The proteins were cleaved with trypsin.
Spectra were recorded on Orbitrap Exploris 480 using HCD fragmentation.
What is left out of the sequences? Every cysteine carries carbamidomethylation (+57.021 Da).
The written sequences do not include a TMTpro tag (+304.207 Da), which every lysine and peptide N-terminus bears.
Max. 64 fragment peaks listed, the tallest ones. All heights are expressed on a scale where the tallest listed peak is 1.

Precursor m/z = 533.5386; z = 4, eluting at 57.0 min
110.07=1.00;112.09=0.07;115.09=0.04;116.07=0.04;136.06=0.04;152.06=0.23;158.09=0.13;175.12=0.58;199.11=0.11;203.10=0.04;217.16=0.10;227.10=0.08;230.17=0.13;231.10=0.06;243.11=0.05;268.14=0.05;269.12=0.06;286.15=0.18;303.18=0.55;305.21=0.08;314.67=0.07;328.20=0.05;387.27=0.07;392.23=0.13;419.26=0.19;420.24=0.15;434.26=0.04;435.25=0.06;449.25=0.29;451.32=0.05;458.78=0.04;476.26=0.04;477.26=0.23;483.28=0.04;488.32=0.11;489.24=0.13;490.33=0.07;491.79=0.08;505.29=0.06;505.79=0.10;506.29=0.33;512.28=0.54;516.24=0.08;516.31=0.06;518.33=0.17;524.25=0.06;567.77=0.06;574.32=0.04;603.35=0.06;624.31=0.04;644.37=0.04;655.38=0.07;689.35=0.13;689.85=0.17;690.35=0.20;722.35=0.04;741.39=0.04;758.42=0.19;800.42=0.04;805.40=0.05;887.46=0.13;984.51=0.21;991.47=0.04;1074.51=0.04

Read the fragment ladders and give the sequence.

From precursor m/z 533.5386 and charge 4+, the neutral mass comes to 2130.125 Da.

y ions, from the C-terminus, starting at water plus a proton (19.018):
y1 175.12: +156.10 = R
y3 387.27: +212.15 = perhaps L/I + V (order unknown)
y4 516.31: +129.04 = E
y5 644.37: +128.06 = Q
y6 758.42: +114.05 = N
y7 887.46: +129.04 = E
y8 984.51: +97.05 = P
From the last y ion up to MH+: 1146.62 = residues left unassigned

Here is the b series, read from the N-terminus and starting from a proton (1.007):
b1 419.26: +418.25 = N with the terminal +304.21
b2 518.33: +99.07 = V
b3 655.38: +137.05 = H

Joining the ladders at b 655.38 and y 984.51: 492.25 = residues left unassigned

Reading, N- to C-terminus: NVH[492.25 Da]PENQE[212.15 Da]R (unresolved stretches are given as masses).

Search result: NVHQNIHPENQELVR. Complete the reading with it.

492.25 = QNIH (calculated 492.244)
212.15 = LV (calculated 212.152)
Calculated mass 2130.125 Da; observed 2130.125 Da.

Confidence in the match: firm, 99%
Matched peaks: 110.07: imm H, 112.09: imm R-17, 158.09: y1-17, 175.12: y1, 199.11: internal PE-28, 227.10: internal PE, 243.11: internal QN, 305.21: whole tag, 328.20: b3^2, 387.27: y3, 392.23: b4^2, 419.26: b1, 449.25: b5^2, 490.33: a2, 505.79: b6^2, 516.31: y4, 518.33: b2, 574.32: b7^2, 644.37: y5, 655.38: b3, 741.39: y6-17, 758.42: y6, 887.46: y7, 984.51: y8